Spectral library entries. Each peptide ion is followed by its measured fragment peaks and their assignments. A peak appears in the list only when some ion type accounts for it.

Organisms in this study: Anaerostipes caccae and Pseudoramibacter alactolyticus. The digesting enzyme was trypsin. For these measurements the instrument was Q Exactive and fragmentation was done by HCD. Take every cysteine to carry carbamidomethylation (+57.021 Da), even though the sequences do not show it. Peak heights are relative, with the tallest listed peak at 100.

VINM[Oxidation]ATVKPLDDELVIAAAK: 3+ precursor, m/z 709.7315
147.112 24 y1
185.165 100 a2
213.160 38 b2
218.150 39 y2
327.203 30 b3
360.225 19 y4
473.309 24 y5
572.378 27 y6
627.853 18 y12 2+
685.460 13 y7
691.905 18 y13 2+
827.478 26 y16 2+
929.532 15 y9
958.015 51 y18 2+
1044.570 21 y10
1254.691 62 y12
1382.777 17 y13
P(correct): 99%

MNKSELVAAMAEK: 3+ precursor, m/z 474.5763
102.055 13 immonium E
104.053 79 immonium M
115.087 15 AA-CO internal
129.102 71 y1-H2O
130.086 30 y1-NH3
143.081 17 AA internal
143.118 49 VA-CO internal
147.113 62 y1
171.113 20 VA internal
175.090 18 AM-CO internal
201.087 11 AE internal
203.085 23 AM internal
243.144 10 NK internal
246.090 9 b2
258.145 24 y2-H2O
274.121 27 AAM internal
276.155 29 y2
330.166 12 y3-NH3
332.129 9 MAE internal
345.160 12 AAMA internal
347.192 47 y3
374.185 10 b3
458.259 10 KSEL internal
478.234 53 y4
549.269 63 y5
590.260 26 b5
620.307 100 y6
686.317 10 b6-NH3
703.343 50 b6
719.375 29 y7
P(correct): 99%

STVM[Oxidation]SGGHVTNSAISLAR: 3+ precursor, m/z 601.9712
161.091 61 a2
171.076 45 b2-H2O
175.119 45 y1
183.113 24 TV-H2O internal
189.087 85 b2
201.123 52 TV internal
270.144 83 b3-H2O
339.141 43 SGGH internal
446.273 100 y4
559.358 62 y5
630.395 63 y6
717.428 75 y7
758.873 49 y15 2+
831.463 47 y8
932.511 98 y9
1031.578 50 y10
P(correct): 99%

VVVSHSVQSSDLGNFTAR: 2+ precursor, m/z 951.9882
171.148 15 a2
175.119 8 y1
187.109 4 VS internal
197.104 4 SH-CO internal
199.144 28 b2
207.087 4 SH-H2O internal
225.098 24 SH internal
294.120 8 SHS-H2O internal
298.212 6 b3
306.158 6 VSH-H2O internal
312.130 4 SHS internal
324.167 9 VSH internal
367.233 7 b4-H2O
385.246 7 b4
494.307 13 a5
504.293 10 b5-H2O
522.307 23 b5
581.342 8 a6
591.326 9 b6-H2O
609.337 28 b6
665.341 10 y6
690.394 18 b7-H2O
708.402 10 b7
759.869 16 y14 2+
778.422 39 y7
803.384 26 y15 2+
836.460 17 b8
852.924 11 y16 2+
893.448 10 y8
942.986 19 prec-H2O 2+
980.476 15 y9
1067.508 50 y10
1125.553 13 b11
1178.557 13 y11-NH3
1195.575 69 y11
1294.641 49 y12
1363.638 8 y13-H2O
1381.671 100 y13
1518.717 26 y14
1605.785 21 y15
P(correct): 99%